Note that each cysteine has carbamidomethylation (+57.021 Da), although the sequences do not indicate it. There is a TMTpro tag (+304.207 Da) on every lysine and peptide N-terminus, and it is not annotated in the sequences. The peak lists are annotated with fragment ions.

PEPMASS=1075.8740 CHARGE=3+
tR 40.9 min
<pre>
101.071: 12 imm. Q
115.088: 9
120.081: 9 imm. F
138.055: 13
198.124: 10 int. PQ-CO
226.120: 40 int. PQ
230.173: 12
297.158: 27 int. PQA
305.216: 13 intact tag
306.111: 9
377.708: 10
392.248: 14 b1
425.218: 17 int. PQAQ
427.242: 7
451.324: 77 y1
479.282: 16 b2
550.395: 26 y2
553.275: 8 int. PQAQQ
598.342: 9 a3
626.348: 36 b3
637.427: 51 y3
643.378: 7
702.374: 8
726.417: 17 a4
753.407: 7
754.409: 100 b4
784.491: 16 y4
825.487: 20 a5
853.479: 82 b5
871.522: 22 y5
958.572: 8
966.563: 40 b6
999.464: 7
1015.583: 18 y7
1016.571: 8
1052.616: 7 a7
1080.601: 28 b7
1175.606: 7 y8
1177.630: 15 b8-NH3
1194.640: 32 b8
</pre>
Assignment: SSFQVLNNPQAQQGCSCGSSFSVK (prob. 0.99)
Mods: only the fixed ones | Chemical formula: C124[13C]14H219N35[15N]4O45S2 | Precursor error: +5.0 ppm | Intensity explained: 88% | Protein match: Iron-sulfur cluster assembly 2 homolog, mitochondrial (Isca2, Q9DCB8) | Position in protein: 130-153 | Order not fixed by the main ion series: P9-S16, G18-S19

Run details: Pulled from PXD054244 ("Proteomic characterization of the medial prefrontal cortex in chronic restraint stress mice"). organism=Mus musculus. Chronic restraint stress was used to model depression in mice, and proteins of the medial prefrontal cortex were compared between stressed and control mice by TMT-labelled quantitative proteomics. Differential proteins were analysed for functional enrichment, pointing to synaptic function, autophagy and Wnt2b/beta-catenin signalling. Experimental condition: material: medial prefrontal cortex. The digest was prepared with trypsin. MS used: Orbitrap Fusion Lumos.